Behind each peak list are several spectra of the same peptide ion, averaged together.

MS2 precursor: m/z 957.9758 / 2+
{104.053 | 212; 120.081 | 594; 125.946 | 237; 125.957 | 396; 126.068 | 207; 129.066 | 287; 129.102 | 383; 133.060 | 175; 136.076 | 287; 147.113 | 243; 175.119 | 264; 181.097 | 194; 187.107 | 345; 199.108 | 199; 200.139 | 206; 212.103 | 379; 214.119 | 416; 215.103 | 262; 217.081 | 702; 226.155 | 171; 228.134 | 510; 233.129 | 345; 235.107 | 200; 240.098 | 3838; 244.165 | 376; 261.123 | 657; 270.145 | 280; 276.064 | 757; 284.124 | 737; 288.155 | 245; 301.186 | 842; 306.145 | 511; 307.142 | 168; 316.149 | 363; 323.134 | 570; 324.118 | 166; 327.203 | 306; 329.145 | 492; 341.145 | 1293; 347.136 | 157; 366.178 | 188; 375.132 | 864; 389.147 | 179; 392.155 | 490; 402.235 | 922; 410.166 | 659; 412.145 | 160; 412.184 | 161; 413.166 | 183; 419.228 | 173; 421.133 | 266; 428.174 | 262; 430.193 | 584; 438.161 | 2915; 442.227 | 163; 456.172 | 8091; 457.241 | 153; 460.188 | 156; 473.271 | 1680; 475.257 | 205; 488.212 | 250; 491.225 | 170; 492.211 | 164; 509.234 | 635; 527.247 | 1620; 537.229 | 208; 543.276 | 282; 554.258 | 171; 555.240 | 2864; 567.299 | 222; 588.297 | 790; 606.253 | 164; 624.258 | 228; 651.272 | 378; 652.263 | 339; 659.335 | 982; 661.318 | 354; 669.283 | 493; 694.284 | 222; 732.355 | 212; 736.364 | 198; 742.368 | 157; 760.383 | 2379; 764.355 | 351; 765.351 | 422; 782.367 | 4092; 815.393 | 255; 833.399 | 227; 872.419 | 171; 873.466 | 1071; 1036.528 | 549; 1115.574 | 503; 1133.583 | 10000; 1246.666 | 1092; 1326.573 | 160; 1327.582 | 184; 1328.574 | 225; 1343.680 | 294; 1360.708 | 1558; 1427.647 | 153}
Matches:
  Q[-17.0265]QTDVNLPYITADATGPK (99%)
Modified residues: cyclisation to pyroglutamate on Q1 | Bonds covered: 16 of 17 | Source protein: Chaperone protein DnaK (dnaK, P0A6Y8) | Protein's organism: Escherichia coli | Order not shown by the fragments: Q1-Q2
Assigned peaks:
mz,ion
147.113,y1+
244.165,y2+
301.186,y3+
402.235,y4+
473.271,y5+
588.297,y6+
659.335,y7+
760.383,y8+
873.466,y9+
1036.528,y10+
1133.583,y11+
567.299,y11++
1246.666,y12+
1360.708,y13+
240.098,b2+
341.145,b3+
456.172,b4+
555.240,b5+
669.283,b6+
782.367,b7+
129.102,y1-H2O+
226.155,y2-H2O+
742.368,y8-H2O+
1115.574,y11-H2O+
1343.680,y13-NH3+
323.134,b3-H2O+
324.118,b3-NH3+
438.161,b4-H2O+
537.229,b5-H2O+
651.272,b6-H2O+
652.263,b6-NH3+
764.355,b7-H2O+
212.103,a2+
428.174,a4+
527.247,a5+
187.107,int(DV-CO)
200.139,int(NL-CO)
214.119,int(VN)
215.103,int(DV)
217.081,int(TD)
228.134,int(NL)
233.129,int(PY-CO)
261.123,int(PY)
316.149,int(TDV)
327.203,int(VNL)
329.145,int(DVN)
430.193,int(TDVN)
442.227,int(DVNL)
475.257,int(PYIT)
661.318,int(PYITAD)
136.076,immonium Y

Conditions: Source species: Escherichia coli. Fragmentation type: HCD.